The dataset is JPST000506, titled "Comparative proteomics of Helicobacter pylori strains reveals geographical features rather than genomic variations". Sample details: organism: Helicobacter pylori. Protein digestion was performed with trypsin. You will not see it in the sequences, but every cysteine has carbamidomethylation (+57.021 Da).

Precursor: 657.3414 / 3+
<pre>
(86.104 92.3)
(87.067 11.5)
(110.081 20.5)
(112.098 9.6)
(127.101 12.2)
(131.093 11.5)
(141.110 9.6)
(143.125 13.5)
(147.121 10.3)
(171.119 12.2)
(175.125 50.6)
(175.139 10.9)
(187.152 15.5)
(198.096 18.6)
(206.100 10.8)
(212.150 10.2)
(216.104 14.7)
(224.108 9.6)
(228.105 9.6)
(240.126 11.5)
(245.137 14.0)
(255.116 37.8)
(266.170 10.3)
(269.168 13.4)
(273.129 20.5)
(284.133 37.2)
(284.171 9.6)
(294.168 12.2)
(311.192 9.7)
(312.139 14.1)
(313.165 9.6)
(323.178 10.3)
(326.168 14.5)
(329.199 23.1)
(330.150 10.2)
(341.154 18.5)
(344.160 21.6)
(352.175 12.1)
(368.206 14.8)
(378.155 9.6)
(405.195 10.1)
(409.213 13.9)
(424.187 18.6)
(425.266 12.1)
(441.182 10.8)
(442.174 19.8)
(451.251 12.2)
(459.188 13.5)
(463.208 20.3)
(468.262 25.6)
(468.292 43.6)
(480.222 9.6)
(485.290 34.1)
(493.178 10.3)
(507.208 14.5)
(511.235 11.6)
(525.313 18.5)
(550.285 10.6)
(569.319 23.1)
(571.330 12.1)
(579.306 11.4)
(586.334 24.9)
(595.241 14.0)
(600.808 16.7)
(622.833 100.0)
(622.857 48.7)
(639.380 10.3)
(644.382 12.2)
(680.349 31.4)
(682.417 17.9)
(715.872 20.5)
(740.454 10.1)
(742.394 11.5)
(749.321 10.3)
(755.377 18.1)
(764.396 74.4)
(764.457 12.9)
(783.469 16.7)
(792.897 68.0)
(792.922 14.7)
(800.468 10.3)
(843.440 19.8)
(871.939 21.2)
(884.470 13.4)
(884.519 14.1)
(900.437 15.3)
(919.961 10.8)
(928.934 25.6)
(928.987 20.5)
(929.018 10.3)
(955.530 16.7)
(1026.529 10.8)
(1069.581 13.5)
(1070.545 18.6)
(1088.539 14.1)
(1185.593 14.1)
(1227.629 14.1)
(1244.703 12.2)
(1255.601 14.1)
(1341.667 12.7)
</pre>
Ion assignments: 622.83 y12²⁺ | 764.40 y15²⁺ | 792.90 y16²⁺ | 485.29 y4 | 680.35 y13²⁺ | 468.26 y4-NH3 | 586.33 y5 | 569.32 y5-NH3 | 871.94 y18²⁺ | 715.87 y14²⁺ | 843.44 y17²⁺ | 755.38 y15-H2O²⁺ | 955.53 y9-NH3 | 900.44 y19²⁺ | 1227.63 y12-NH3 | 1069.58 y10-NH3 | 1341.67 y13-H2O | 919.96 y20-H2O²⁺ | 800.47 y7
Peptide candidates:
1) IGGGTGPADGTNATTITPGRR | confident
Modifications: none; Elemental formula: C80H136N28O30; Calculated mass: 1968.9977 Da; Mass error: +2.4 ppm; Explained intensity: 29%; Bonds covered: 11 of 20; From protein: Urease subunit beta (ureB, P69996); Location: 157-177; Taxon: Helicobacter pylori; Order taken from the database: I1-G2, G10-T14, T15-I16, P18-R21